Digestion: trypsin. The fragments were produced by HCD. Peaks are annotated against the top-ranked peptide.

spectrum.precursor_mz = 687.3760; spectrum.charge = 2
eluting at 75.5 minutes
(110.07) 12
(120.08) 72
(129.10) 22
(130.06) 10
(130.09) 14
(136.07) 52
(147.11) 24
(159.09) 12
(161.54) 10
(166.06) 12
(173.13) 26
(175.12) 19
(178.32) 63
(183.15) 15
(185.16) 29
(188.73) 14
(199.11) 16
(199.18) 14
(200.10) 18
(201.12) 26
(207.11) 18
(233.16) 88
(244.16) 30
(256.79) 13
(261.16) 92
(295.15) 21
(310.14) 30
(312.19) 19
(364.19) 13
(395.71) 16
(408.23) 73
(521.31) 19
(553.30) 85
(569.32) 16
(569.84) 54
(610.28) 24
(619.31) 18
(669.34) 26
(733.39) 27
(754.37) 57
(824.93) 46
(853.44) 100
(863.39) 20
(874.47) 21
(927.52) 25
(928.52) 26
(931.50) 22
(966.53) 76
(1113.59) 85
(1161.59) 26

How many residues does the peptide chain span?
Residues: 12.

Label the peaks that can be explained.
imm F = 120.08 | y1-18 = 129.10 | y1-17 = 130.09 | y1 = 147.11 | a2 = 233.16 | y2 = 244.16 | b2 = 261.16 | int(PPD) = 310.14 | b3 = 408.23 | b4 = 521.31 | y5 = 553.30 | y7 = 754.37 | y8 = 853.44 | y9 = 966.53 | y10 = 1113.59

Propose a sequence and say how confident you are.
1. LFFIVSNPPDPK (confident, 99%)

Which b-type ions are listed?
b2, b3 and b4.

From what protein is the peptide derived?
GTPase activating protein (AAT19DRAFT_10181, A0A2T0A022, Rhodotorula toruloides), residues 1090 to 1101; it is shared, with other genes numbering 3.